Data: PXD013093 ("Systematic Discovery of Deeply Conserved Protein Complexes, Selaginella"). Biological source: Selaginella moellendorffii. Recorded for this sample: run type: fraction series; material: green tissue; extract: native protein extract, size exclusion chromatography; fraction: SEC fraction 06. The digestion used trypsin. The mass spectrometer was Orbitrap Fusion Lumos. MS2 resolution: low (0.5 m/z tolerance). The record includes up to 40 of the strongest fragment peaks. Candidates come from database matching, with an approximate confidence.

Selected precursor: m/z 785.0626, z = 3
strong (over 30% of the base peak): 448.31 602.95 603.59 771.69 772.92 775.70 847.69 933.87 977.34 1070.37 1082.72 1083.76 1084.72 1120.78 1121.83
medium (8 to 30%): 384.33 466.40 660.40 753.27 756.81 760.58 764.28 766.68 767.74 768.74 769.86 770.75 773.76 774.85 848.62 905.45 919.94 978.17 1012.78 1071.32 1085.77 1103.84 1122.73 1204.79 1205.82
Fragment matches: y17²⁺ (847.69) | y19²⁺ +GD (933.87) | y20²⁺ +S (977.34) | y21²⁺ +A (1012.78) | y22²⁺ +D (1070.37) | y23²⁺ +T (1120.78) | b7 (660.40) | b23²⁺ (1103.84) | b16-H2O²⁺ (764.28) | b19-H2O²⁺ (919.94) | y9 or y18²⁺ (905.45)
Proposed peptide: LTDASGDPVGDSFEGPLVVVGHGK
Certainty: 90%
Modified residues: none; Molecular formula: C103H161N27O36; Precursor error: +2.6 ppm; Share of listed intensity explained: 36%; Observed mass: 2352.166 Da; Residues the ladder does not order: G6-D7, P8-G23